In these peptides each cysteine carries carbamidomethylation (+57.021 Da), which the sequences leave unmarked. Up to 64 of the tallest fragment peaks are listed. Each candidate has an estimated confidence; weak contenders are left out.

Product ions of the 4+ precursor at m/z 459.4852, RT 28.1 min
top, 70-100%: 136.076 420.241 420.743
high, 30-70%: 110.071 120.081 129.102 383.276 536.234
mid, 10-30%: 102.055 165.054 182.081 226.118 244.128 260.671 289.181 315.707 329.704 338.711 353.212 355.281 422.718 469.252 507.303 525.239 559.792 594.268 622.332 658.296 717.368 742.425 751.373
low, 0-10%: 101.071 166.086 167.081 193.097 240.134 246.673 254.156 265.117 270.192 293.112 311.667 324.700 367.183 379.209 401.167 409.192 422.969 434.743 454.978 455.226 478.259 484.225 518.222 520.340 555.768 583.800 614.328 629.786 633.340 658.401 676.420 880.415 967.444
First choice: RIIHGAGYSEEDKRGF
Certainty: confident
Modifications: none
Theoretical neutral mass: 1833.9122 Da
Error: -0.3 ppm
Matched intensity: 46%
Measured neutral mass: 1833.912 Da
Peptide ends: one end was not made by the enzyme
Order not shown by the fragments: R1-I2, R14-G15
What each peak is: {"102.055": "Imm-E", "110.071": "Imm-H", "120.081": "Imm-F", "136.076": "Imm-Y", "166.086": "y1+", "244.128": "DK internal", "254.156": "y4++", "260.671": "b4++", "270.192": "b2+", "289.181": "b5++", "311.667": "y5++", "324.700": "b6++", "353.212": "b7++", "355.281": "a3+", "367.183": "y6-H2O++", "379.209": "y3+", "383.276": "b3+", "434.743": "b8++", "454.978": "prec-H2O++++", "455.226": "prec-NH3++++", "469.252": "b9-H2O++", "478.259": "b9++", "484.225": "y8++", "507.303": "y4+", "520.340": "b4+", "594.268": "y10++", "622.332": "y5+", "629.786": "y11++", "658.296": "y12++", "751.373": "y6+", "880.415": "y7+", "967.444": "y8+"}

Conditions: Organism: Homo sapiens. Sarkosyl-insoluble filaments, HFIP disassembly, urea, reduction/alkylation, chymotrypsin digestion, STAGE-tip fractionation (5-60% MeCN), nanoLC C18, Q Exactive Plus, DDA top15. Experimental condition: material: prefrontal cortex, sarkosyl-insoluble filament extract; clinical group: FTLD-TDP type C; extract: sarkosyl-insoluble, chymotrypsin digest; fraction: 3. Digestion: chymotrypsin. Acquisition: HCD on Q Exactive Plus.